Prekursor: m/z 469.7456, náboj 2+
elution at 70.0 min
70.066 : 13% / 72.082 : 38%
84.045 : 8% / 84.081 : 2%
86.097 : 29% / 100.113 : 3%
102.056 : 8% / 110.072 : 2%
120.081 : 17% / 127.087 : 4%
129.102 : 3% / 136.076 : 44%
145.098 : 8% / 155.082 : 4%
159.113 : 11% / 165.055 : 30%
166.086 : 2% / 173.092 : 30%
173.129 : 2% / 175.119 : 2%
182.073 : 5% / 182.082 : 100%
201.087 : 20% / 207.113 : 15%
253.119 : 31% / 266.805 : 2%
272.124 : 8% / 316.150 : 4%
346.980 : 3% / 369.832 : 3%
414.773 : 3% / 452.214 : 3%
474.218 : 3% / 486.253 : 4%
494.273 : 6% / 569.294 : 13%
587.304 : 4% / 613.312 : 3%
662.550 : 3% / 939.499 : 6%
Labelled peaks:
  182.082 y1 +Y
  253.119 y2 +A
  173.092 b2 +TA
  474.218 b5 +VDS
  587.304 b6 +L
  155.082 b2-H2O
  569.294 b6-H2O
  145.098 a2
  316.150 internal DSL
  72.082 immonium V
  86.097 immonium L/I
  136.076 immonium Y
Interpretation: TAVDSLVAY (secure, 99%)
Chemical formula: C42H67N9O15
Monoisotopic mass: 937.4757 Da
Precursor mass error: +1.0 ppm
Intensity explained: 62%
Bond coverage: 5 of 8
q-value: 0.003
Protein match: Cytoskeleton-associated protein 4 (CKAP4, Q07065)
Organism: Homo sapiens

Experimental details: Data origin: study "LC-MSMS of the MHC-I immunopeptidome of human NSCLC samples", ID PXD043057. organism=Homo sapiens. Recorded for this sample: material: lung tumor tissue; clinical group: non-small cell lung carcinoma; extract: MHC class I immunoprecipitation (W6/32), eluted peptides. The samples were not digested with a protease. The instrument was orbitrap.